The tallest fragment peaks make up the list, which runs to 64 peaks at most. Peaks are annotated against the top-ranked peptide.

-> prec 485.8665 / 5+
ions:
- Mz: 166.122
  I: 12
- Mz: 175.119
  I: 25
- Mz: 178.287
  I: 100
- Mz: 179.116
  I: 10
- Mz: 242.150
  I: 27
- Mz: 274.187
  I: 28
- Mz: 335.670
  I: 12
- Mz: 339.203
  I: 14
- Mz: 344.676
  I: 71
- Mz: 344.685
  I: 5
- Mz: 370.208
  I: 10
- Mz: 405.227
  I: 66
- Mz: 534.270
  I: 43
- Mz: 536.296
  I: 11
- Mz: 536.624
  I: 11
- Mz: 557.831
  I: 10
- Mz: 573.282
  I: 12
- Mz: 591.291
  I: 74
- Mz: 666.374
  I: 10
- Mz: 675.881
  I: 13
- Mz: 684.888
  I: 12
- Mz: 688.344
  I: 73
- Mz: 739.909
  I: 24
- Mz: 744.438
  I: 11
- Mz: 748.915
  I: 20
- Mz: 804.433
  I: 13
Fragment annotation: 175.119 -> y1, 242.150 -> b2, 274.187 -> y2, 335.670 -> y6-H2O++, 344.676 -> y6++, 370.208 -> b3, 405.227 -> y3, 534.270 -> y4, 573.282 -> y5-H2O, 591.291 -> y5, 666.374 -> b12-NH3++, 688.344 -> y6
Peptide candidates:
1. LQQVGDKPRPKTLFEPGEMVR 90%
Formula: C107H177N31O31S
Mass error: +0.6 ppm
Bonds covered: 8 of 20
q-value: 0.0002
Protein match: Transcription termination/antitermination protein NusG (nusG, P0AFG1)
Location: 115-135
Measured neutral mass: 2424.296 Da

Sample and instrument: Species sampled: Escherichia coli. The study develops and validates false-discovery-rate estimation for protein-protein interactions identified by crosslinking mass spectrometry in E. coli. In this dataset, complexes affinity-purified from E. coli K12 strains with endogenously SPA-tagged RpoB, NusG or YacL were crosslinked with the photoactivatable crosslinker sulfo-SDA. Crosslinked peptides were separated by size exclusion and acquired per fraction in duplicate injections to map the binding site of YacL on RNA polymerase. Experimental condition: run type: fraction series; strain: K12; material: affinity pull-down eluate from cell lysate; genotype: SPA-tagged nusG; treatment: anti-FLAG pull-down, bait NusG; extract: sulfo-SDA crosslinked tryptic peptides, peptide size exclusion fraction; fraction: SEC fraction 08. Proteolysis was carried out with trypsin. The mass spectrometer used for acquisition was Orbitrap Fusion Lumos.